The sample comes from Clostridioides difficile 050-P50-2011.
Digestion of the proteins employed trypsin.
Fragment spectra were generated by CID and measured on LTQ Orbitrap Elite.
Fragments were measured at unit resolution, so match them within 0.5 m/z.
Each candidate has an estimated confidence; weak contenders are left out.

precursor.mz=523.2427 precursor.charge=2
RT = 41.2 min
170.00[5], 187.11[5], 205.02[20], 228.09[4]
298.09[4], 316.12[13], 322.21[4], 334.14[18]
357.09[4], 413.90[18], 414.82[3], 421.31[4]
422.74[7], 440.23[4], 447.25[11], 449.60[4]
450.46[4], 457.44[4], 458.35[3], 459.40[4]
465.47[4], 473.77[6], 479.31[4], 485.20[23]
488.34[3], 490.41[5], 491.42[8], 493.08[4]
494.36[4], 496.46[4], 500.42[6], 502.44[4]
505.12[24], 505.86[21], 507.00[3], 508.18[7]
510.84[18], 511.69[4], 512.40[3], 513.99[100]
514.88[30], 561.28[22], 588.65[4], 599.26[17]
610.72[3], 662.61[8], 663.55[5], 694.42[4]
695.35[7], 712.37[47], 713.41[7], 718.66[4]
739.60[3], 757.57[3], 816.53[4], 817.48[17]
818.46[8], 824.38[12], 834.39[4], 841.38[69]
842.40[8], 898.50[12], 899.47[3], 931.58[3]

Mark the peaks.
mz,ion
205.02,y2
334.14,y3
447.25,y4
561.28,y5
357.09,b3
485.20,b4
599.26,b5
712.37,b6
841.38,b7
898.50,b8
187.11,y2-H2O
316.12,y3-H2O
694.42,b6-H2O
695.35,b6-NH3
824.38,b7-NH3
513.99,precursor-H2O^2+
713.41,b6 isotope
842.40,b7 isotope

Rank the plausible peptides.
QDLQNLEGE [very strong, 99%]

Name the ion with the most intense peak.
m/z 513.99, ion precursor-H2O^2+, the whole peptide after loss of water.